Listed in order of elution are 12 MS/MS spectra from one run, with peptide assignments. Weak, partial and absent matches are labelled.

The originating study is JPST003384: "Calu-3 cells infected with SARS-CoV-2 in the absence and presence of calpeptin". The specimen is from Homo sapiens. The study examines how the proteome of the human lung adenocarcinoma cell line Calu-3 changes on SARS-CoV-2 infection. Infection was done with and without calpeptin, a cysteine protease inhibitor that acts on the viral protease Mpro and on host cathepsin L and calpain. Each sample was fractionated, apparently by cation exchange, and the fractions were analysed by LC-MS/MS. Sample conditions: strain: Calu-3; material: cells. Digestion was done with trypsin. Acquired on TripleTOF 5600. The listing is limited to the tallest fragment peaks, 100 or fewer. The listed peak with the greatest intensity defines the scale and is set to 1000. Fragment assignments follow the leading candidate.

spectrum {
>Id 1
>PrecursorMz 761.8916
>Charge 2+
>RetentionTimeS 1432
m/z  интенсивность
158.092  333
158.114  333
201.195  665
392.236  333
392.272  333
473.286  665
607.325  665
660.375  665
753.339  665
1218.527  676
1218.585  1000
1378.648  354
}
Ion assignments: y4 at 473.286; b3 at 607.325; y1-NH3 at 158.092
Match: [iTRAQ8plex]-SSQEQGELQGR - 0.60

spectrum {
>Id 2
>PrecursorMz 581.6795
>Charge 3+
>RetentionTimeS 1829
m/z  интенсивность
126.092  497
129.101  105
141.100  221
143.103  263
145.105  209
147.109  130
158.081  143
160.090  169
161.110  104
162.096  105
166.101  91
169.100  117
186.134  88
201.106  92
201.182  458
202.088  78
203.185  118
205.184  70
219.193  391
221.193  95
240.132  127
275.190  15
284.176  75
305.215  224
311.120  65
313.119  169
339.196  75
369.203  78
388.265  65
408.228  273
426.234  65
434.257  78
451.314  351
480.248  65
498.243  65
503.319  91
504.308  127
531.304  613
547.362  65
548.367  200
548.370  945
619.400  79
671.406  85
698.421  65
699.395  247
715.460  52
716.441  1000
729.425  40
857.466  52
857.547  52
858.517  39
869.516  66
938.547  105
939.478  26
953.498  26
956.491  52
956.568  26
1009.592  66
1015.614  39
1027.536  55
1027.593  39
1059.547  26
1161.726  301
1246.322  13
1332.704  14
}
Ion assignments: y1 at 451.314; y2 at 548.370; y3 at 619.400; b5 at 869.516; b7 at 1027.593
Match: [Acetyl]-PEPAK[iTRAQ8plex]SAPAPK[iTRAQ8plex] - 0.90

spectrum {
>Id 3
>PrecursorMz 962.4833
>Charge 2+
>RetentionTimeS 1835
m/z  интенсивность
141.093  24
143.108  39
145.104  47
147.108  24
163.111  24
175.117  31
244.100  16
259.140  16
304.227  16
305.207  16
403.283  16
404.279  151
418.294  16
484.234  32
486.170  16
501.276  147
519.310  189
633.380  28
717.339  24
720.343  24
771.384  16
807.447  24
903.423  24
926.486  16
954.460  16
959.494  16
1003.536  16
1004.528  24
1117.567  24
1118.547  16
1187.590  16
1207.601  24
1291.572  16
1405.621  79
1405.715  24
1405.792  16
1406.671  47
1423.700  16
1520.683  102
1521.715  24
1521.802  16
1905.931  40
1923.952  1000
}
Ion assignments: y1 at 175.117; y4 at 501.276; y6 at 717.339; y8 at 903.423; y10 at 1117.567; y14 at 1520.683; b1 at 404.279; b2 at 519.310; b9 at 1207.601; b11 at 1423.700; y2-NH3 at 259.140; b7-H2O at 1003.536; b7-NH3 at 1004.528; b11-NH3 at 1406.671; prec at 1923.952
Match: [iTRAQ8plex]-VDNSSLTGESEPQTR - 0.99

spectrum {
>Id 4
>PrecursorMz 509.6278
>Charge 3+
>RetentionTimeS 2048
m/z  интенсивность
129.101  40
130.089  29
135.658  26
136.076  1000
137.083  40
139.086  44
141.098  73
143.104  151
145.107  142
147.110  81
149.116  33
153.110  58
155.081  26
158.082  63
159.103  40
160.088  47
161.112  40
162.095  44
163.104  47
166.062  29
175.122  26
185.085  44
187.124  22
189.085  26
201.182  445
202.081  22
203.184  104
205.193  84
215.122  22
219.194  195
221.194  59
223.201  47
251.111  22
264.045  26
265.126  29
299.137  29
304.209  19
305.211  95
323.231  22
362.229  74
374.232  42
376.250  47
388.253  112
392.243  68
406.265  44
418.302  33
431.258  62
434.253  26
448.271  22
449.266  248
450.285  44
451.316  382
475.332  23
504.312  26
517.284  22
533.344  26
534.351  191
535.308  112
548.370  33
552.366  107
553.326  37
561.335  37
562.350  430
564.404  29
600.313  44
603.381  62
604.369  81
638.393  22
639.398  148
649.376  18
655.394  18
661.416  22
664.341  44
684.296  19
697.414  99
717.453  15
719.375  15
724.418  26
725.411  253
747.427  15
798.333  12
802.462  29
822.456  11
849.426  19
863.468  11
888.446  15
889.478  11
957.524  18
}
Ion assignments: y1 at 451.316; y2 at 552.366; y3 at 639.398; y4 at 802.462; b1 at 392.243; b2 at 449.266; b3 at 562.350; b4 at 725.411; b2-H2O at 431.258; a3 at 534.351; a4 at 697.414; int(ST) at 189.085; Y immonium at 136.076; intact tag at 305.211
Match: [iTRAQ8plex]-SGLYYSTK[iTRAQ8plex] - 0.99

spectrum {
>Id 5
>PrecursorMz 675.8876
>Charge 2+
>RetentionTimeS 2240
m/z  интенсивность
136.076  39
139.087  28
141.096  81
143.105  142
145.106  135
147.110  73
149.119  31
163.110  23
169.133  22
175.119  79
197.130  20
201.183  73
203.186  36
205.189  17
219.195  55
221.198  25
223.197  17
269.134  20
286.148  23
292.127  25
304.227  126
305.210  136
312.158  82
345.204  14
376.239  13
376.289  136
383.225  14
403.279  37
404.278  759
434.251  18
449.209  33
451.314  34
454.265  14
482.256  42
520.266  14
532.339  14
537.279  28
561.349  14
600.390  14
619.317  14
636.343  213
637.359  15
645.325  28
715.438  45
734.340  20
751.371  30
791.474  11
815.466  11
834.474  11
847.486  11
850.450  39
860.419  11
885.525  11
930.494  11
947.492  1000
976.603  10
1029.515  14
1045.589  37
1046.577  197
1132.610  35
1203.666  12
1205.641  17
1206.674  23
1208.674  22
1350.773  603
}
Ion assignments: y1 at 175.119; y4 at 537.279; y5 at 636.343; y6 at 751.371; y7 at 850.450; y8 at 947.492; b1 at 404.278; b3 at 600.390; b4 at 715.438; b6 at 885.525; y2-NH3 at 286.148; y3-NH3 at 449.209; y5-NH3 at 619.317; y6-NH3 at 734.340; a1 at 376.289; prec at 1350.773; int(PV-CO) at 169.133; int(PV) at 197.130; int(YQ) at 292.127; int(PVDVA) at 482.256; int(PVDVAY) at 645.325; Y immonium at 136.076; intact tag at 305.210
Match: [iTRAQ8plex]-VPVDVAYQR - 0.99

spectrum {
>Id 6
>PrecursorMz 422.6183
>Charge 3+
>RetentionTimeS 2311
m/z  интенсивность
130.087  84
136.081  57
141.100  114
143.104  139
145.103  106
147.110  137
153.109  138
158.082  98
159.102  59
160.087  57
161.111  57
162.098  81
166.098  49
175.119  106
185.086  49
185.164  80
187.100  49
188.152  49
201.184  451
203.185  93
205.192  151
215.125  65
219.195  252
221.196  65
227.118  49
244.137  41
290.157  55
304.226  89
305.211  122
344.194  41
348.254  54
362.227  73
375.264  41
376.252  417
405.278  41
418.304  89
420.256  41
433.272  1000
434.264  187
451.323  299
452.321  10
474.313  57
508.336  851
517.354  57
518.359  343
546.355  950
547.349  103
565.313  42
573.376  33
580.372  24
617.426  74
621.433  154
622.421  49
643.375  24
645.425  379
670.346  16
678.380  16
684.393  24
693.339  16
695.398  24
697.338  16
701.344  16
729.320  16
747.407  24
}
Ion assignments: y1 at 451.323; y2 at 508.336; y3 at 621.433; b1 at 376.252; b2 at 433.272; b3 at 546.355; b4 at 645.425; a1 at 348.254; a2 at 405.278; a3 at 518.359; a4 at 617.426; intact tag at 305.211
Match: [iTRAQ8plex]-AGLVIGK[iTRAQ8plex] - 0.99

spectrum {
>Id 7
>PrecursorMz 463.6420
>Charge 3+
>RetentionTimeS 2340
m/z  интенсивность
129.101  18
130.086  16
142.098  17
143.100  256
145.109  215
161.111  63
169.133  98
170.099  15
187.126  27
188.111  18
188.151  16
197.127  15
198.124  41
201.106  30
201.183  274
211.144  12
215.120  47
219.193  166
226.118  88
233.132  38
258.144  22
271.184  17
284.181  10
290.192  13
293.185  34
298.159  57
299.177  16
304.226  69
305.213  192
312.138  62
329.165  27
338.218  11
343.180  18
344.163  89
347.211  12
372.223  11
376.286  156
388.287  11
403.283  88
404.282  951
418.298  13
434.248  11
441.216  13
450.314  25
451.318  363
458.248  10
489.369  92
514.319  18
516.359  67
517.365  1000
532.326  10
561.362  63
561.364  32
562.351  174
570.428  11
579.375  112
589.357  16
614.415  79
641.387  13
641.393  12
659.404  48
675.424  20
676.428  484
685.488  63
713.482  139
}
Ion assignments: y1 at 451.318; y2 at 579.375; y2 2+ at 290.192; y3 at 676.428; b1 at 404.282; b2 at 517.365; b3 at 614.415; b4 at 713.482; y2-H2O at 561.364; y2-NH3 at 562.351; y3-NH3 at 659.404; a1 at 376.286; a2 at 489.369; a4 at 685.488; int(PV-CO) at 169.133; int(PV) at 197.127; int(PQ-CO) at 198.124; int(LP) at 211.144; int(PQ) at 226.118; intact tag at 305.213
Match: [iTRAQ8plex]-VLPVPQK[iTRAQ8plex] - 0.99

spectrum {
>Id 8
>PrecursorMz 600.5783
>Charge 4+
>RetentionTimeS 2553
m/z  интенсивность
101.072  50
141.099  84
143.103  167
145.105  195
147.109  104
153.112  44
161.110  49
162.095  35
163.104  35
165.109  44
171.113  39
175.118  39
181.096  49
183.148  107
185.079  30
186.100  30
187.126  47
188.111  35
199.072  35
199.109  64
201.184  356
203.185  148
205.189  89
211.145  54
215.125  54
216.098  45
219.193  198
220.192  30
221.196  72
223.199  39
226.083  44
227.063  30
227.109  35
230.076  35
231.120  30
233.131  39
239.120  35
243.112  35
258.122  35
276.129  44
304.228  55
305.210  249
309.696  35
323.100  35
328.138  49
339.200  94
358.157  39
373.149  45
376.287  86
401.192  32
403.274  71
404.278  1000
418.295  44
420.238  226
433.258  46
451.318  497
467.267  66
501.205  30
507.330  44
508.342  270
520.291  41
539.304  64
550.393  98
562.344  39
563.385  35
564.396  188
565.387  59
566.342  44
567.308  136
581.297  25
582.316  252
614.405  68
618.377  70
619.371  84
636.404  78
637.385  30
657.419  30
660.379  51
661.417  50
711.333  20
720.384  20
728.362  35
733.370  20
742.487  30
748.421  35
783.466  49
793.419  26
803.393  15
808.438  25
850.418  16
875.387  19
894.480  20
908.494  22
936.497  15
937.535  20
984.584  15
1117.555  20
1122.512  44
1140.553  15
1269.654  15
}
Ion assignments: y1 at 451.318; y2 at 508.342; y3 at 636.404; y4 at 783.466; b1 at 404.278; b4 at 742.487; b6 at 984.584; y3-NH3 at 619.371; a1 at 376.287; int(PLQQ) at 467.267; Q immonium at 101.072
Match: [iTRAQ8plex]-VPLQQNFQDNQFQGK[iTRAQ8plex] - 0.99

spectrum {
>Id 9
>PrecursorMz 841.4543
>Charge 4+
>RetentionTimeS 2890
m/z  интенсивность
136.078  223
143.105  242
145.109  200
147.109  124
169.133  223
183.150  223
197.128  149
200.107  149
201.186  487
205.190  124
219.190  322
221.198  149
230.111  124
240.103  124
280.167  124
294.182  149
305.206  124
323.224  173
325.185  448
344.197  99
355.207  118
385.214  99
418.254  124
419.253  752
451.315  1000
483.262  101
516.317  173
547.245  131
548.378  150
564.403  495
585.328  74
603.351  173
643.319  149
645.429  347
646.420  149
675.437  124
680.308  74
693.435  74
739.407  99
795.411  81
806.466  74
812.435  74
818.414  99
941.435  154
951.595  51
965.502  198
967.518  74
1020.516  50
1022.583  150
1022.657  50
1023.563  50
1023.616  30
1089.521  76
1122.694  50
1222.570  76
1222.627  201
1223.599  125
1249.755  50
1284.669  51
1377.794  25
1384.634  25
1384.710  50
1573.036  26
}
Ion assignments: y1 at 451.315; y2 at 564.403; y6 at 1022.583; y9 at 1377.794; b1 at 419.253; b2 at 516.317; b3 at 603.351; b6 at 965.502; y3-NH3 at 675.437; y4-NH3 at 806.466; b3-H2O at 585.328; int(PVQ) at 325.185
Match: [iTRAQ8plex]-NPSTNFQEPVQPLTQQQVAQMQLK[iTRAQ8plex] - 0.90

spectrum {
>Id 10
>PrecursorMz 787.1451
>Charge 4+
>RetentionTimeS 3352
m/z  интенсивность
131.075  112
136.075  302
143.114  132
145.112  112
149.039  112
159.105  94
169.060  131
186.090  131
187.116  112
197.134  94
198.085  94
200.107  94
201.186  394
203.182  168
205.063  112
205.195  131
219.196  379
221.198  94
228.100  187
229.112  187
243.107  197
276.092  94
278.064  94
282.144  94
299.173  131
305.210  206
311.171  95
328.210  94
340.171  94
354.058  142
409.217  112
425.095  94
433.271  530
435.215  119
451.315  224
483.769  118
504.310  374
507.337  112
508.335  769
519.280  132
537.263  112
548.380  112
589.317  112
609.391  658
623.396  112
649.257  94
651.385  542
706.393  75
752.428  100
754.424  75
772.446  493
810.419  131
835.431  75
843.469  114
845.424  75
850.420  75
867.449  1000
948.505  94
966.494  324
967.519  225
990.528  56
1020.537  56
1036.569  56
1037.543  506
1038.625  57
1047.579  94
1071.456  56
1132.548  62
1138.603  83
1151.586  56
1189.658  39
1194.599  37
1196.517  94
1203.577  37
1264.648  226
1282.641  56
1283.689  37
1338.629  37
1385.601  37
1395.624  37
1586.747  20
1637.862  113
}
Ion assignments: y1 at 451.315; y2 at 508.335; y3 at 609.391; y4 at 772.446; y6 at 990.528; y10 at 1338.629; y11 at 1395.624; b1 at 433.271; b2 at 504.310; b3 at 651.385; b4 at 752.428; b5 at 867.449; b7 at 1037.543; b8 at 1138.603; b10 at 1282.641; b14 at 1637.862; y8-CH4SO at 1132.548; y9-CH4SO at 1203.577; b5-NH3 at 850.420; b6-H2O at 948.505; b7-NH3 at 1020.537; b10-H2O at 1264.648; int(GM[Oxidation]) at 205.063; int(GQG) at 243.107; int(AC[Methylthio]G) at 278.064; int(LGQ) at 299.173; int(C[Methylthio]GM[Oxidation]) at 354.058; int(AC[Methylthio]GM[Oxidation]) at 425.095; Y immonium at 136.075; intact tag at 305.210
Match: [iTRAQ8plex]-QAFTDVATGSLGQGLGAAC[Methylthio]GM[Oxidation]AYTGK[iTRAQ8plex] - 0.99

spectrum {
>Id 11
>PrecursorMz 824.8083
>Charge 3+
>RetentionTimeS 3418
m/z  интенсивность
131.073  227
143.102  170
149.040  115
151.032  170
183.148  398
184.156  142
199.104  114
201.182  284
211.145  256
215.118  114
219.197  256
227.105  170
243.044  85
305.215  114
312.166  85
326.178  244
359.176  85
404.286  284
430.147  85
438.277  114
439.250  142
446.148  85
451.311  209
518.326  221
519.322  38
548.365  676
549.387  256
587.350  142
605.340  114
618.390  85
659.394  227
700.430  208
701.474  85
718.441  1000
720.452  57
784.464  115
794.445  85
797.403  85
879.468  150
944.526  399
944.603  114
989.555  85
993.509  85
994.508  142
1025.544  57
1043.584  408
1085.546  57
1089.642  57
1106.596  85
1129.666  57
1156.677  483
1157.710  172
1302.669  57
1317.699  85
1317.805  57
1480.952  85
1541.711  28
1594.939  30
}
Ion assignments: y1 at 451.311; y2 at 548.365; y5 at 879.468; y6 at 993.509; y7 at 1106.596; b1 at 404.286; b2 at 518.326; b3 at 605.340; b4 at 718.441; b6 at 944.526; b7 at 1043.584; b8 at 1156.677; y3-H2O at 659.394; b3-H2O at 587.350; b4-H2O at 700.430; int(LPEV) at 439.250; int(NSDE) at 446.148
Match: [iTRAQ8plex]-VNSLPEVLPILNSDEPK[iTRAQ8plex] - 0.99

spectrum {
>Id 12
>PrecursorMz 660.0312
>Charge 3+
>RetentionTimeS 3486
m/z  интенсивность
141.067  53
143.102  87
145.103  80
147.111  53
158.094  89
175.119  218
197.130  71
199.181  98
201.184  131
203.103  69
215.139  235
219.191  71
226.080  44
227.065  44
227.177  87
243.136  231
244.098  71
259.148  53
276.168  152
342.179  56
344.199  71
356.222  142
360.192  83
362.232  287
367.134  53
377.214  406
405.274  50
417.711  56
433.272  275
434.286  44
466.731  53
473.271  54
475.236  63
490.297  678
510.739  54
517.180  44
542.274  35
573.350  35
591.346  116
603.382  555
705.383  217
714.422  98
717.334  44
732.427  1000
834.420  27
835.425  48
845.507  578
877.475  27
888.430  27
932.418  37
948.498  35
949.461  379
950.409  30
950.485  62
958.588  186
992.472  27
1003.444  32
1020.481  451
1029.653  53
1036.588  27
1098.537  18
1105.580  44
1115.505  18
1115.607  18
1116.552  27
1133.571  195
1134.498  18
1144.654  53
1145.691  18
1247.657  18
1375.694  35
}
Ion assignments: y1 at 175.119; y2 at 276.168; y3 at 377.214; y5 at 603.382; y6 at 732.427; y7 at 845.507; y8 at 958.588; y10 at 1144.654; b1 at 362.232; b2 at 433.272; b3 at 490.297; b4 at 591.346; b5 at 705.383; b6 at 834.420; b7 at 949.461; b8 at 1020.481; b9 at 1133.571; b11 at 1375.694; y1-NH3 at 158.094; y3-NH3 at 360.192; y4-NH3 at 473.271; y6-H2O at 714.422; b7-NH3 at 932.418; b8-NH3 at 1003.444; b9-NH3 at 1116.552; a2 at 405.274; a9 at 1105.580; int(LI-CO) at 199.181; int(TT) at 203.103; int(LT) at 215.139; int(LI) at 227.177
Match: [iTRAQ8plex]-GAGTNEDALIEILTTR - 0.99